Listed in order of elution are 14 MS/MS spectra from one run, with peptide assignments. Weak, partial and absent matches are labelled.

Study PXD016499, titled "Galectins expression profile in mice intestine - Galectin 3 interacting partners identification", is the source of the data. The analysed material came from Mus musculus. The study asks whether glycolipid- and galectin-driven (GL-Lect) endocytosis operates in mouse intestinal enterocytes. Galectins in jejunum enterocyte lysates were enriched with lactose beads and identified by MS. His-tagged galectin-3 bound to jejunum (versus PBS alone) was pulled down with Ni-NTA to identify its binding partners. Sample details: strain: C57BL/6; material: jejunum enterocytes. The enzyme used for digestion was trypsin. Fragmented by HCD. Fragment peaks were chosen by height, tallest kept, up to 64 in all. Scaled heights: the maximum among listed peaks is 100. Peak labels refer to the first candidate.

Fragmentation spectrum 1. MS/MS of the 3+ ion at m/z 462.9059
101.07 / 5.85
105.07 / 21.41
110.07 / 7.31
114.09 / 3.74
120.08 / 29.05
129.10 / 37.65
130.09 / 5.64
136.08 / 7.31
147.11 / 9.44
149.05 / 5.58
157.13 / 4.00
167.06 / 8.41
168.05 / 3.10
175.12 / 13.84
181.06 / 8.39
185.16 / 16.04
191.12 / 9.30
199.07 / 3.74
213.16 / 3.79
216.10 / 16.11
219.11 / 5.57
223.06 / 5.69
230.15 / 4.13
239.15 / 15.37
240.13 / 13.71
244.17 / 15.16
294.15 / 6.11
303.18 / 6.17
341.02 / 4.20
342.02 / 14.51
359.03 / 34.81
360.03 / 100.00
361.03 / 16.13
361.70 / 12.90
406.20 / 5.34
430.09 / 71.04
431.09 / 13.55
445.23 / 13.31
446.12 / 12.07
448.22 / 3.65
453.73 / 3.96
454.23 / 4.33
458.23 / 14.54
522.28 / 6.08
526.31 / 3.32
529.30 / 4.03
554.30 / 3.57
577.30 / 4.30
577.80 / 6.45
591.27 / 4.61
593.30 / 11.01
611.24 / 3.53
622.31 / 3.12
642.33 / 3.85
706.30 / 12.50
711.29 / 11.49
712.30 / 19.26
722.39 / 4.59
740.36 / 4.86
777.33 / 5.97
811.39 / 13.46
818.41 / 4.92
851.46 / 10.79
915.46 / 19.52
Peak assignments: [(129.10, "y1-H2O"), (915.46, "y8"), (216.10, "b2"), (458.23, "y8++"), (593.30, "y5"), (851.46, "y8-CH4SO"), (147.11, "y1"), (577.80, "y10-NH3++"), (294.15, "y2"), (522.28, "y9++"), (101.07, "imm. Q"), (130.09, "y1-NH3"), (818.41, "y7"), (577.30, "y10-H2O++"), (230.15, "y2-CH4SO"), (529.30, "y5-CH4SO"), (199.07, "b2-NH3")]
ID: SQQKPPQGIEM(ox)K (fairly confident)
Modifications: oxidation on M11
Error: -1.0 ppm
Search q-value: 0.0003
Residues the ladder does not order: S1-Q2, P6-Q7, G8-E10

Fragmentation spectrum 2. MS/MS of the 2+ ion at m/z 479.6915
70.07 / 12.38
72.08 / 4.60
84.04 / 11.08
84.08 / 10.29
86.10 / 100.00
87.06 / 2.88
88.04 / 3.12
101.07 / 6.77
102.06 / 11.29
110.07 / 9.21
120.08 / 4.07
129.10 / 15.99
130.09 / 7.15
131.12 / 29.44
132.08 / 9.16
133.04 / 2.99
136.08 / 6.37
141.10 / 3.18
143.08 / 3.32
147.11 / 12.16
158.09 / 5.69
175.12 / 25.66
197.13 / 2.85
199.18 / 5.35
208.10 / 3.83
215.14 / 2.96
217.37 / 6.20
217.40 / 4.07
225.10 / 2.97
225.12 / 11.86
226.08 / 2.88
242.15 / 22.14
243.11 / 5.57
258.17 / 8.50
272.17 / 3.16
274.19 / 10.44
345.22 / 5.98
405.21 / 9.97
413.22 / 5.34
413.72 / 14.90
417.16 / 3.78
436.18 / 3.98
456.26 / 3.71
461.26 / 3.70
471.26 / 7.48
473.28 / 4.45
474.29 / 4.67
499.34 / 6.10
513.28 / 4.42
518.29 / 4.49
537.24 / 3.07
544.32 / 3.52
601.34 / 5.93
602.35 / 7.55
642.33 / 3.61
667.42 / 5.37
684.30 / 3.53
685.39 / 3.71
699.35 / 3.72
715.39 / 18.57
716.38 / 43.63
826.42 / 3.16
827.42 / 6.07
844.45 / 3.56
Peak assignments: [(129.10, "y1-H2O"), (147.11, "y1"), (102.06, "imm. E"), (84.04, "imm. E-H2O"), (84.08, "imm. K-NH3"), (130.09, "y1-NH3"), (120.08, "imm. F"), (436.18, "y3"), (684.30, "y5"), (537.24, "y4"), (133.04, "imm. C(cam)"), (87.06, "a1")]
ID: NC(cam)FTC(cam)EK (fairly confident)
Modifications: carbamidomethylation on C2 and carbamidomethylation on C5
Error: +0.0 ppm
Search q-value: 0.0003
Residues the ladder does not order: N1-C2, C5-E6

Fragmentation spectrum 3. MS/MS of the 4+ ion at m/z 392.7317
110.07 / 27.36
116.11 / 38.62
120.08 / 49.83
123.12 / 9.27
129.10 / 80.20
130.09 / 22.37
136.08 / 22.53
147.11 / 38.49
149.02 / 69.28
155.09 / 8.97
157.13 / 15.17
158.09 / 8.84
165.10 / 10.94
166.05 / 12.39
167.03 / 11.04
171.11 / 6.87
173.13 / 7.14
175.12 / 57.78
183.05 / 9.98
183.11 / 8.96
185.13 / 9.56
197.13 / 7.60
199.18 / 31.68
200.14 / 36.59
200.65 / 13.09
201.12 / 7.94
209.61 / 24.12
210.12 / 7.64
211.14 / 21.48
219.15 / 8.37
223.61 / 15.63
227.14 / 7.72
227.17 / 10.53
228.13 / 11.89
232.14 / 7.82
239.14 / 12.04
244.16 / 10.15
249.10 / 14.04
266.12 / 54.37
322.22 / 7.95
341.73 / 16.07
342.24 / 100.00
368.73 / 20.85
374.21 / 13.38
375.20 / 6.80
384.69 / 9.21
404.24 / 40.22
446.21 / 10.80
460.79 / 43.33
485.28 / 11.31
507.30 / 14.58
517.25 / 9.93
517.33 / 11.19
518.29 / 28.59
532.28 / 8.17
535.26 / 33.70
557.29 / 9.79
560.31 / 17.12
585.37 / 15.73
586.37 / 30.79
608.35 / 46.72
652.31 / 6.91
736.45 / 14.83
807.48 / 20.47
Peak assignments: [(175.12, "y1"), (266.12, "b2"), (120.08, "imm. F"), (608.35, "y5"), (460.79, "y8++"), (404.24, "y7++"), (535.26, "b5"), (110.07, "imm. H"), (368.73, "y6++"), (807.48, "y7"), (223.61, "b4-H2O++"), (736.45, "y6"), (507.30, "y4"), (249.10, "b2-NH3"), (517.33, "y9++"), (446.21, "b4-H2O"), (517.25, "b5-H2O"), (158.09, "y1-NH3"), (232.14, "y2")]
ID: HQPTAIIAKTFKGR (confident)
Modifications: none
Error: -1.1 ppm
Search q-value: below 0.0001
Residues the ladder does not order: H1-Q2, P3-A5, F11-K12

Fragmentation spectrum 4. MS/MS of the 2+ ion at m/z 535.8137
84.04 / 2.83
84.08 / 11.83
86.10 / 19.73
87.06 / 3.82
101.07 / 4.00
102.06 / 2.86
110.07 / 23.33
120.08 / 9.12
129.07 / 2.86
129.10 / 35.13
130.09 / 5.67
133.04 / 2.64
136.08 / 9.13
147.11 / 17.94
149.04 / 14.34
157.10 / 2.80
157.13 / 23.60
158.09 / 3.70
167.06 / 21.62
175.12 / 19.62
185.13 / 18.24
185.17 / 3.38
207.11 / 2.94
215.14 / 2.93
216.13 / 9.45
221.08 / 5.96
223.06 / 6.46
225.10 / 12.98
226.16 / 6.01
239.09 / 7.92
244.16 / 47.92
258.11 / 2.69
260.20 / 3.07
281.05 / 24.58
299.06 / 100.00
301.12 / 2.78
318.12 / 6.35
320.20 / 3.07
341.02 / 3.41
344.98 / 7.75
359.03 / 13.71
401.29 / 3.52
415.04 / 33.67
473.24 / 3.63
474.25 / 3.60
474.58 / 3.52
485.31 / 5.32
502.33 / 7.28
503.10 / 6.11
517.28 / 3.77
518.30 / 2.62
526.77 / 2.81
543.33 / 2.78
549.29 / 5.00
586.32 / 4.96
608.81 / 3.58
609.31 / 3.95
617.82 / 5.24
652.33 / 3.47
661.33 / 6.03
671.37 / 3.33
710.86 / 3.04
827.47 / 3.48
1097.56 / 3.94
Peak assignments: [(244.16, "y2"), (129.10, "a2"), (86.10, "imm. L/I"), (147.11, "y1"), (84.08, "imm. K-NH3"), (216.13, "a3"), (226.16, "y2-H2O"), (130.09, "y1-NH3"), (485.31, "b5"), (586.32, "y6"), (473.24, "y5"), (827.47, "b9"), (157.10, "b2")]
ID: GVSKILGGDPK (confident)
Modifications: none
Error: -0.3 ppm
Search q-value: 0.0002
Residues the ladder does not order: G1-V2, S3-I5, G7-D9

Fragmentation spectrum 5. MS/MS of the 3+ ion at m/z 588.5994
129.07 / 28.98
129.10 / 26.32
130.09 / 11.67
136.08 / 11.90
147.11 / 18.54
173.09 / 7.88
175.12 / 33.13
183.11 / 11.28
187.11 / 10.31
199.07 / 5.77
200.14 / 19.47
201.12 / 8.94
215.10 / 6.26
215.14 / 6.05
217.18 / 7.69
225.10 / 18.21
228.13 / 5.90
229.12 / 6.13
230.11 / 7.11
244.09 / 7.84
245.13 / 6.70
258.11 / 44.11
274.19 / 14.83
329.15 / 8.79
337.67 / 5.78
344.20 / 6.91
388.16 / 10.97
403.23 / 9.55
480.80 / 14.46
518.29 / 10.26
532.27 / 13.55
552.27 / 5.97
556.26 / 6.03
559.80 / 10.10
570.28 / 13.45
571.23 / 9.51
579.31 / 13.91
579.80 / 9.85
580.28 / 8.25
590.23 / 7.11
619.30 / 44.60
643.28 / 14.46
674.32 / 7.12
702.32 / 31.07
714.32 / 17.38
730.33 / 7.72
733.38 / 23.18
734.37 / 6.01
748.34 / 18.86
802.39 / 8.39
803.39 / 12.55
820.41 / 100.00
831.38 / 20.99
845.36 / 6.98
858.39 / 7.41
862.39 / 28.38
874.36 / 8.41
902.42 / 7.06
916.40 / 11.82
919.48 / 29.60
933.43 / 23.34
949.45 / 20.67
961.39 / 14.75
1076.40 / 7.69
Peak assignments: [(619.30, "y5"), (175.12, "y1"), (702.32, "b6"), (862.39, "y7"), (933.43, "y8"), (748.34, "y6"), (225.10, "b2"), (274.19, "y2"), (532.27, "y4"), (136.08, "imm. Y"), (916.40, "y8-NH3"), (388.16, "b3"), (403.23, "y3"), (571.23, "b5-H2O"), (730.33, "y6-H2O"), (845.36, "y7-NH3")]
ID: SHYSNIEANESEEVR (confident)
Modifications: none
Error: +0.3 ppm
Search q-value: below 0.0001
Residues the ladder does not order: S1-H2, S4-I6
Probably mixed in: VDSC(cam)ASMYSR [z=2] - b2 215.10, y5 643.28, y6 714.32, y7 874.36, y8 961.39

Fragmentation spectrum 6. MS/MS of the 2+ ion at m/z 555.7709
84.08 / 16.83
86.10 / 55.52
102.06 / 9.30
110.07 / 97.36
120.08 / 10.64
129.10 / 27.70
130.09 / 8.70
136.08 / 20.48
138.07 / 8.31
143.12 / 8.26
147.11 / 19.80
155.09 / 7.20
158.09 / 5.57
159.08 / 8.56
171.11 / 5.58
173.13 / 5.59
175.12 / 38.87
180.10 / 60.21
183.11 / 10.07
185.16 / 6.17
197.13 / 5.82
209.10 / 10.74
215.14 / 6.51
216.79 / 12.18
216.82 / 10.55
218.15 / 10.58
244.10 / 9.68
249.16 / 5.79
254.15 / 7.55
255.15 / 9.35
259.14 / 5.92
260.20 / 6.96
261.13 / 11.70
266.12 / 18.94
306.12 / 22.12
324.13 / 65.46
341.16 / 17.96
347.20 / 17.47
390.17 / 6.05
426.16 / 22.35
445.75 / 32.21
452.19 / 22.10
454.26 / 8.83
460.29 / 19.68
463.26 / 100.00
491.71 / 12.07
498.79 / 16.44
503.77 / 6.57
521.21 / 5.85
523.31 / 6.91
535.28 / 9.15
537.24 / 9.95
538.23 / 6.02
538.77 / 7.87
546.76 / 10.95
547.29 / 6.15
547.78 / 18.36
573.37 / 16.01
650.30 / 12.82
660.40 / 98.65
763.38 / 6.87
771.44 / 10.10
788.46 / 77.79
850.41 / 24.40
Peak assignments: [(86.10, "imm. L/I"), (129.10, "y1-H2O"), (850.41, "y8"), (147.11, "y1"), (84.08, "imm. K-NH3"), (650.30, "y6"), (261.13, "b2"), (546.76, "precursor-H2O++"), (218.15, "y2"), (102.06, "imm. E"), (535.28, "y5"), (130.09, "y1-NH3"), (763.38, "y7"), (197.13, "b2-CH4SO")]
ID: IM(ox)SIDTSEAK (fairly confident)
Modifications: oxidation on M2
Error: -0.2 ppm
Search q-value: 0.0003
Residues the ladder does not order: I1-M2, T6-E8
Probably mixed in: DAHQSLLATR [z=2] - y1 175.12, b3 324.13, y3 347.20, b4 452.19, y4 460.29, y5 573.37, y6 660.40, y7 788.46

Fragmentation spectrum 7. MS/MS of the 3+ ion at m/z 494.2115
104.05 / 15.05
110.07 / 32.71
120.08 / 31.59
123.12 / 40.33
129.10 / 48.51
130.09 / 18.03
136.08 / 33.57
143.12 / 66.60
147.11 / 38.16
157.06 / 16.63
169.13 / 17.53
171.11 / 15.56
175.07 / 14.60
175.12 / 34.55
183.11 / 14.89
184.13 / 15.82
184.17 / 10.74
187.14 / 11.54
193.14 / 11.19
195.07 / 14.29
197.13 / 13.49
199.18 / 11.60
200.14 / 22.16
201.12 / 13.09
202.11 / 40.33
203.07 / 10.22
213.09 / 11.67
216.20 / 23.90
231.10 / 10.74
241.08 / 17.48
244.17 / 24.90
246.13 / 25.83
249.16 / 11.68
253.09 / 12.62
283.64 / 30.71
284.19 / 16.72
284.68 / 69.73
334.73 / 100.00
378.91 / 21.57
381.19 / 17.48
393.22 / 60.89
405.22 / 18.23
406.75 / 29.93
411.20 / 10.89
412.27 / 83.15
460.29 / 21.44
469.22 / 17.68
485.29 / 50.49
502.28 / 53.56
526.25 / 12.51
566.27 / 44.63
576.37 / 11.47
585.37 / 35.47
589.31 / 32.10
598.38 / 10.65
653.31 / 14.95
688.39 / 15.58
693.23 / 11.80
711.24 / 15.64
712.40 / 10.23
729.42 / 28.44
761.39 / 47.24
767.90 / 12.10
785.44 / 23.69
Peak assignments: [(502.28, "y4-CH4SO"), (566.27, "y4"), (175.12, "y1"), (110.07, "imm. H"), (589.31, "y5-CH4SO"), (120.08, "imm. F"), (283.64, "y4++"), (405.22, "y3-CH4SO"), (469.22, "y3"), (241.08, "b2-H2O"), (711.24, "b6-H2O"), (104.05, "imm. M"), (653.31, "y5"), (411.20, "y7-H2O++"), (231.10, "a2")]
ID: EEMDHSVSPFM(ox)R (fairly confident)
Modifications: oxidation on M11
Error: +0.3 ppm
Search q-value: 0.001
Residues the ladder does not order: E1-V7, F10-M11

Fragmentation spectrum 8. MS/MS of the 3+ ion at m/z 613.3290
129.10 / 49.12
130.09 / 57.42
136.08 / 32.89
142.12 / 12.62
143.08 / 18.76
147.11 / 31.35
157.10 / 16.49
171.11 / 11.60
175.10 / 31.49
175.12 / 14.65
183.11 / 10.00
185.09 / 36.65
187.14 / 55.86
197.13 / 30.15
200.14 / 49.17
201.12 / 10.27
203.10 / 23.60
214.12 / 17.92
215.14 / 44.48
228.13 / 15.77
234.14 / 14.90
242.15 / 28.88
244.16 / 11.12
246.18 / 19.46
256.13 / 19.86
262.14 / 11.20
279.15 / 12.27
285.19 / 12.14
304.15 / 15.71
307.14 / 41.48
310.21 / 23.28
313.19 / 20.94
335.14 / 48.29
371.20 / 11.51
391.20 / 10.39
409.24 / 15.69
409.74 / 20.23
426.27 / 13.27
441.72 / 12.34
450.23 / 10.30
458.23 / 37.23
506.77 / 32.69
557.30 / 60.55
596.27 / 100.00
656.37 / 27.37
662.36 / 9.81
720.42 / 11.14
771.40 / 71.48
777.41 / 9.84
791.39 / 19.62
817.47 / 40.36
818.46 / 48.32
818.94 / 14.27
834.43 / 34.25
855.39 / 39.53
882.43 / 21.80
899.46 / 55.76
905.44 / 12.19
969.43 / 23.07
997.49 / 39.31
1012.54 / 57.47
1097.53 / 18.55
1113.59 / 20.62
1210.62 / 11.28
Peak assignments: [(130.09, "y1-NH3"), (129.10, "y1-H2O"), (855.39, "y7"), (185.09, "b2-H2O"), (136.08, "imm. Y"), (175.10, "a2"), (147.11, "y1"), (242.15, "internal-AAV"), (203.10, "b2"), (969.43, "y8"), (313.19, "internal-AAAV"), (256.13, "b3-H2O"), (791.39, "y7-CH4SO"), (246.18, "y2"), (1097.53, "y9"), (214.12, "internal-AAA"), (426.27, "b9-H2O++"), (905.44, "y8-CH4SO"), (1210.62, "y10"), (662.36, "y11++")]
ID: TTAAAVILKNPSYM(ox)DVK (confident)
Modifications: oxidation on M14
Error: -0.2 ppm
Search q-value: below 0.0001
Residues the ladder does not order: A3-V6, P11-D15
Probably mixed in: ITLQDVVSHSK [z=2] - b2 215.14, y2 234.14, y3 371.20, y4 458.23, y5 557.30, y6 656.37, y7 771.40, y8 899.46, y9 1012.54, y10 1113.59

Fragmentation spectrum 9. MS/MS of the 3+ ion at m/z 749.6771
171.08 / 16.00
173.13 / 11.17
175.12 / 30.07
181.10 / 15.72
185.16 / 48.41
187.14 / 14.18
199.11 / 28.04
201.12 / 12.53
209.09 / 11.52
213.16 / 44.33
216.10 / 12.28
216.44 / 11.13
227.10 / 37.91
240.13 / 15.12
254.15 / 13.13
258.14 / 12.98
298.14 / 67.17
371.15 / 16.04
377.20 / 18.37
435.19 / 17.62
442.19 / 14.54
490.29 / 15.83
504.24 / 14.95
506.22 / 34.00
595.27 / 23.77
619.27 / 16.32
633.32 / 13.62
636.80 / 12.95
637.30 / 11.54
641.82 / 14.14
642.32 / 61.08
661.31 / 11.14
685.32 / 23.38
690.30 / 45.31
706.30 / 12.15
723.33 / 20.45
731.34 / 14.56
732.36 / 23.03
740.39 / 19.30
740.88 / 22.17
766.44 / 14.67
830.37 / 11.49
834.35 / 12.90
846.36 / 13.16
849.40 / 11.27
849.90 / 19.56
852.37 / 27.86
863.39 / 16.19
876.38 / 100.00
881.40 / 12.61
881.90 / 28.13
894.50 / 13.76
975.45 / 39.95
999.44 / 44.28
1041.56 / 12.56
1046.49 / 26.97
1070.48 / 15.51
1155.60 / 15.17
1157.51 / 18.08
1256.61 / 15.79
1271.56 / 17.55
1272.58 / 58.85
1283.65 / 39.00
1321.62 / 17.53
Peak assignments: [(298.14, "y5++"), (999.44, "y8"), (852.37, "y7"), (595.27, "y5"), (723.33, "y6"), (1157.51, "y10"), (435.19, "internal-SAFE"), (1271.56, "y11"), (863.39, "b7"), (1070.48, "y9"), (240.13, "b2-NH3"), (731.34, "b6-H2O"), (846.36, "b7-NH3"), (258.14, "y2-H2O"), (834.35, "y7-H2O"), (706.30, "y6-NH3")]
ID: QKEFTDNINSAFEQGDFEK (fairly confident)
Modifications: none
Error: -1.5 ppm
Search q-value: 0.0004
Residues the ladder does not order: Q1-N7, G15-K19
Probably mixed in: EPPEAVWADDVDR [z=2] - y1 175.12, b2 227.10, y4 504.24, y5 619.27, y6 690.30, y7 876.38, y8 975.45, y9 1046.49, y11 1272.58

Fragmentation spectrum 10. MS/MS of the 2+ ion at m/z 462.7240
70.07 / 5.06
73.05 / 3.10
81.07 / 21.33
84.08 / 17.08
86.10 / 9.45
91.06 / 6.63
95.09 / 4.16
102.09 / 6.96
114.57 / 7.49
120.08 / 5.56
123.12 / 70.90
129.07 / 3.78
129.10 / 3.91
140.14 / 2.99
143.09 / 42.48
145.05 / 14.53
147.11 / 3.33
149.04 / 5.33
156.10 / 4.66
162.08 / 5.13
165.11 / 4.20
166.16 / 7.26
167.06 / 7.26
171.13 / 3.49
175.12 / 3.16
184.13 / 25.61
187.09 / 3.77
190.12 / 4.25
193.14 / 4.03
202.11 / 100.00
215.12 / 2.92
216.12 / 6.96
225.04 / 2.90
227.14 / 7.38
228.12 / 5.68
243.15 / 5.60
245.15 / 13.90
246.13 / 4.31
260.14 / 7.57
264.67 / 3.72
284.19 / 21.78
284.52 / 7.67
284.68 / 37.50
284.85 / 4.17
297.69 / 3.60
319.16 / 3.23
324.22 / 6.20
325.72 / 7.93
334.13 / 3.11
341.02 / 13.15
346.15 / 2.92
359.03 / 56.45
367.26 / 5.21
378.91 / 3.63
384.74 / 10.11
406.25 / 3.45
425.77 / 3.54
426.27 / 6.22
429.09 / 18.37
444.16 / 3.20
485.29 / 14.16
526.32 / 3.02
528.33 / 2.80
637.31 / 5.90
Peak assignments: [(260.14, "a2"), (637.31, "y5"), (120.08, "imm. F"), (70.07, "imm. P"), (319.16, "y5++"), (175.12, "y1")]
ID: TWPMFSR (leaning)

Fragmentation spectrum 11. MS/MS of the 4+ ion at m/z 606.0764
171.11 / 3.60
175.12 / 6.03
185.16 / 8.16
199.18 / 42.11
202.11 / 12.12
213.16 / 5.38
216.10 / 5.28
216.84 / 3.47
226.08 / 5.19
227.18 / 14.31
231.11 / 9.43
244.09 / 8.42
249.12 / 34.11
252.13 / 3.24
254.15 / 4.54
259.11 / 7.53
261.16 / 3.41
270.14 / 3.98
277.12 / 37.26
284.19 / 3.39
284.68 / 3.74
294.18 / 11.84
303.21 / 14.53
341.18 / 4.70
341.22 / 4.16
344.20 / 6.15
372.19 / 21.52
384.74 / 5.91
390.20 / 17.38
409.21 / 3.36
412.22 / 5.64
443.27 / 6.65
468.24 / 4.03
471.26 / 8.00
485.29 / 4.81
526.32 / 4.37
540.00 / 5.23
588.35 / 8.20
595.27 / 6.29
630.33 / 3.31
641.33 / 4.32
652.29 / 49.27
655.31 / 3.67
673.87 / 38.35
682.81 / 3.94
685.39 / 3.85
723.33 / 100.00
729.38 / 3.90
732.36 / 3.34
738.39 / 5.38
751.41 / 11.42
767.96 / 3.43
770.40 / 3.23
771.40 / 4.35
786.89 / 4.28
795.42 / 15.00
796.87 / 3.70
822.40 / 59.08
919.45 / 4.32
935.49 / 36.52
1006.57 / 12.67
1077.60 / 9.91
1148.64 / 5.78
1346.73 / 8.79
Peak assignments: [(822.40, "y7"), (199.18, "a2"), (227.18, "b2"), (771.40, "y13++"), (919.45, "y8"), (641.33, "y11++")]
ID: IIPGVVDGEFLPKHPQELM(ox)ASK (tentative)
Probably mixed in: EFLVAGGEDFK [z=2] - b2 277.12, y2 294.18, b3 390.20, y3 409.21, y5 595.27, y6 652.29, y7 723.33

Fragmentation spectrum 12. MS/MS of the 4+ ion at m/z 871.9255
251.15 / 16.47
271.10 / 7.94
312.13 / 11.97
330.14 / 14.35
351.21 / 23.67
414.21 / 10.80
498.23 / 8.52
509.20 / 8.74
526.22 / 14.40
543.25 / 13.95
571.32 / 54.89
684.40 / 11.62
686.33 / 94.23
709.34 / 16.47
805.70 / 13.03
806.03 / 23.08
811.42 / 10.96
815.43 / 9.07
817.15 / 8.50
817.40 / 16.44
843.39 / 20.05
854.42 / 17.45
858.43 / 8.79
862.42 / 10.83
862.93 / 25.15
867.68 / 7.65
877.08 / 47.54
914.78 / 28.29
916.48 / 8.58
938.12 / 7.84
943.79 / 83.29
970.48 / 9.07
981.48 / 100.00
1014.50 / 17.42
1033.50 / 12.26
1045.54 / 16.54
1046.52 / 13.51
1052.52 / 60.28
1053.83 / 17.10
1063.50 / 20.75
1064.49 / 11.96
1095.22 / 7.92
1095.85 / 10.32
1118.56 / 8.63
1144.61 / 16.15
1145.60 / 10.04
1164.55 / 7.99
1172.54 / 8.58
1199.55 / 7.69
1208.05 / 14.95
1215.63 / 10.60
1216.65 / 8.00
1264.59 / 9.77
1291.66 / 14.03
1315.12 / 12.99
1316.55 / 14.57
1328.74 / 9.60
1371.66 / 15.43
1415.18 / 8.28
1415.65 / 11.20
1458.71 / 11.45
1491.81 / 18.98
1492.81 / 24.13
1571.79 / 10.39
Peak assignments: [(981.48, "y26+++"), (686.33, "y12++"), (943.79, "y25+++"), (1052.52, "y29+++"), (877.08, "y23+++"), (914.78, "y24+++"), (351.21, "y6++"), (806.03, "y21+++ isotope"), (1063.50, "y18++"), (843.39, "y22+++"), (1014.50, "y27+++"), (709.34, "y18+++"), (1371.66, "y12"), (1208.05, "y21++"), (526.22, "b6-NH3"), (330.14, "b3"), (543.25, "b6"), (805.70, "y21+++"), (1315.12, "y23++"), (1033.50, "y28+++"), (312.13, "b3-H2O"), (1264.59, "y22++"), (498.23, "internal-EPRD"), (1415.18, "y25++"), (1164.55, "y20++"), (1095.22, "y30+++"), (1199.55, "y21-NH3++"), (867.68, "precursor-NH3++++")]
ID: NSQGGVISITISSDWAEPRDPSNQEDVEAARR (fairly confident)
Modifications: none
Error: +3.3 ppm
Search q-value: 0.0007
Residues the ladder does not order: N1-S2, S13-D14, W15-D20, P21-D26, V27-R32

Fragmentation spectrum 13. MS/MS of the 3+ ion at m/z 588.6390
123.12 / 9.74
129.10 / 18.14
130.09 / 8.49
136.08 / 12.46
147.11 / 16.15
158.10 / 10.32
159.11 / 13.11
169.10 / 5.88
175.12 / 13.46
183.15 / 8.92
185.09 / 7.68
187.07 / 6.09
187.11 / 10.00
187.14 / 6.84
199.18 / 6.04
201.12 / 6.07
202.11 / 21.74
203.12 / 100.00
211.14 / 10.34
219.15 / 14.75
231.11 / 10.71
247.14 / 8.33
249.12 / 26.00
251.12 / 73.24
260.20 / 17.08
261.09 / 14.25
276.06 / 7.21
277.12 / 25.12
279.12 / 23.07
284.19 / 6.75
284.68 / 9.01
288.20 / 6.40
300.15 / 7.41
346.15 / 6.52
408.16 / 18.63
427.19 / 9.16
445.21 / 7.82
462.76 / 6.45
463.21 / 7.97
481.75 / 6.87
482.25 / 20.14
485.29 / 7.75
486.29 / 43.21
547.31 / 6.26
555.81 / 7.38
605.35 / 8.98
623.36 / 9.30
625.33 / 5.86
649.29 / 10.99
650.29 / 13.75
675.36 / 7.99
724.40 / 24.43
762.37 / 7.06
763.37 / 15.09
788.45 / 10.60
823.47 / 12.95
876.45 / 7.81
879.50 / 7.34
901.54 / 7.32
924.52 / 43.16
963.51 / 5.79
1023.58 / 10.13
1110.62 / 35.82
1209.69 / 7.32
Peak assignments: [(251.12, "a2"), (486.29, "y4"), (924.52, "y8"), (1110.62, "y10"), (724.40, "y6"), (279.12, "b2"), (408.16, "b3"), (129.10, "y1-H2O"), (260.20, "y2"), (147.11, "y1"), (823.47, "y7"), (1023.58, "y9"), (623.36, "y5"), (605.35, "y11++"), (130.09, "y1-NH3"), (555.81, "y10++"), (1209.69, "y11"), (462.76, "y8++")]
ID: FMEFVSVTVTHPELK (confident)
Modifications: none
Error: -0.7 ppm
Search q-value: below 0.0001
Residues the ladder does not order: F1-M2, P12-E13

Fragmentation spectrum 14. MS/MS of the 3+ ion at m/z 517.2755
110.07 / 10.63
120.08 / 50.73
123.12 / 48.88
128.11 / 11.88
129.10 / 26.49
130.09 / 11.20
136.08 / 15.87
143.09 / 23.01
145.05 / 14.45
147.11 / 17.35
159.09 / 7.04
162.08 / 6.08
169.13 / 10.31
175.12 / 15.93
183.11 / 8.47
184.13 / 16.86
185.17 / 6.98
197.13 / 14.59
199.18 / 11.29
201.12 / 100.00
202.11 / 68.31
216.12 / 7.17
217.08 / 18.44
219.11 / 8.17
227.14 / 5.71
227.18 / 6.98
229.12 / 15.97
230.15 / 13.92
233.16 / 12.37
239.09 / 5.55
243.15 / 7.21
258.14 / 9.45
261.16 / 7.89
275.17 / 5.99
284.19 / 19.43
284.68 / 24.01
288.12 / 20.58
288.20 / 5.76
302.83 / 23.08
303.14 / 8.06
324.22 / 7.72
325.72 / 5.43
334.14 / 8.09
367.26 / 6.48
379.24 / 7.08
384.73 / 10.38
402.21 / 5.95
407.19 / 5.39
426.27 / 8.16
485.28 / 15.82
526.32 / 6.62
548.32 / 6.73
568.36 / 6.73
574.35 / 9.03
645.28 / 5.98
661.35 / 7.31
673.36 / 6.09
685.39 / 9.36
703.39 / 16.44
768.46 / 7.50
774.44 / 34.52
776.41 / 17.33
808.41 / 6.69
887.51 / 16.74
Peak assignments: [(201.12, "a2"), (120.08, "imm. F"), (774.44, "y7"), (129.10, "y1-H2O"), (288.12, "internal-TDA"), (147.11, "y1"), (887.51, "y8"), (703.39, "y6"), (229.12, "b2"), (130.09, "y1-NH3"), (685.39, "y6-H2O"), (574.35, "y5"), (334.14, "internal-DAF"), (661.35, "y12++"), (645.28, "b6-H2O")]
ID: DLTDAFLAEVEKAK (fairly confident)
Modifications: none
Error: +0.7 ppm
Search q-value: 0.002
Residues the ladder does not order: D1-L2, T3-F6, V10-A13